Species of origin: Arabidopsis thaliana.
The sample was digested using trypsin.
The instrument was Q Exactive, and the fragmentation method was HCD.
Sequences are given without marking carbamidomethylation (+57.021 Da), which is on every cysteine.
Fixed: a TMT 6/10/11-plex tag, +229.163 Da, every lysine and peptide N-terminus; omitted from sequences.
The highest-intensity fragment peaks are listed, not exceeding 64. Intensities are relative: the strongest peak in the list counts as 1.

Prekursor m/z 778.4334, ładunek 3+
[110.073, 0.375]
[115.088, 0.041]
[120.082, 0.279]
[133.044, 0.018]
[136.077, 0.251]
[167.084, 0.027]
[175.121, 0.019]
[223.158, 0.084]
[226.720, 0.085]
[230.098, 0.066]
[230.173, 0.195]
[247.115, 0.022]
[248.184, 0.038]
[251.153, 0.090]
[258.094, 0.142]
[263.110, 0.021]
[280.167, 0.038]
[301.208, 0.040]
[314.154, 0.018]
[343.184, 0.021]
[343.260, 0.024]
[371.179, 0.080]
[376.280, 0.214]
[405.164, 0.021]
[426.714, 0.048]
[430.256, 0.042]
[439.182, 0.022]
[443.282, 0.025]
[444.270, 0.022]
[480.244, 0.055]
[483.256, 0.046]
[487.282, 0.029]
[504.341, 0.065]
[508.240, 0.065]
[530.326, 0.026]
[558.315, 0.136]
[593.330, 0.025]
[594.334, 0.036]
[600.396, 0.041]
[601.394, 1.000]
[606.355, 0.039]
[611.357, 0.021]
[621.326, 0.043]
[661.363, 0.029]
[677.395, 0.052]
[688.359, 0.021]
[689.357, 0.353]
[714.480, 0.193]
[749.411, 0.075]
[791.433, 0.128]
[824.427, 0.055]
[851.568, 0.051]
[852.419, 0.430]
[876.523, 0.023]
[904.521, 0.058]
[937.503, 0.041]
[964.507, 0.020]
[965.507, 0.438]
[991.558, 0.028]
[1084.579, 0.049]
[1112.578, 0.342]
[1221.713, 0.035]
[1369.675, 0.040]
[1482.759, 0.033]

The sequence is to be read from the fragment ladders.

From precursor m/z 778.4334 and charge 3+, the neutral mass comes to 2332.278 Da.

Start at 19.018 (water plus a proton) and follow the y series from the C-terminus:
y1 376.280: +357.262 = K(+229.16)
y2 504.341: +128.061 = Q
y3 601.394: +97.053 = P
y4 714.480: +113.086 = L/I
y ion 1221.713: +507.233 = a stretch of undetermined residues
From: last y ion; to: whole peptide (MH+); difference: 1111.57 = a stretch of undetermined residues

Beginning at a proton (1.007), read the b ions from the N-terminus:
b1 301.208: +300.201 = A with the terminal +229.16
b2 430.256: +129.048 = E
b3 487.282: +57.026 = G
b4 558.315: +71.033 = A
b5 689.357: +131.042 = M
b6 852.419: +163.062 = Y
b7 965.507: +113.088 = L/I
b8 1112.578: +147.071 = F
b10 1369.675: +257.097 = a gap that could be A + W, or C(+57.02) + P, or E + Q
b11 1482.759: +113.084 = L/I

b 1482.759 plus y 714.480 differs from the neutral mass plus two protons by 137.05 = H

These singly charged ions give only part of the sequence: AEGAMYLF<257.097>LHLPQK. L is written for L/I.

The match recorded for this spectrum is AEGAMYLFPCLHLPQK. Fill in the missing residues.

257.097 Da is PC(cam), whose residues add up to 257.083.
Peptide mass: 2332.248 Da (calculated).

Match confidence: 99%
Peak assignments: 376.28: y1; 504.34: y2; 601.39: y3; 714.48: y4; 1221.71: y8; 611.36: y8++; 301.21: b1; 430.26: b2; 487.28: b3; 558.32: b4; 689.36: b5; 852.42: b6; 965.51: b7; 1112.58: b8; 1369.68: b10; 1482.76: b11; 530.33: a4; 661.36: a5; 824.43: a6; 937.50: a7; 1084.58: a8; 223.16: int. LH-CO; 230.10: int. PC-CO; 251.15: int. LH; 258.09: int. PC; 371.18: int. PCL; 405.16: int. FPC; 508.24: int. PCLH; 621.33: int. PCLHL; 110.07: Imm-H; 120.08: Imm-F; 133.04: Imm-C(cam); 136.08: Imm-Y; 230.17: tag ion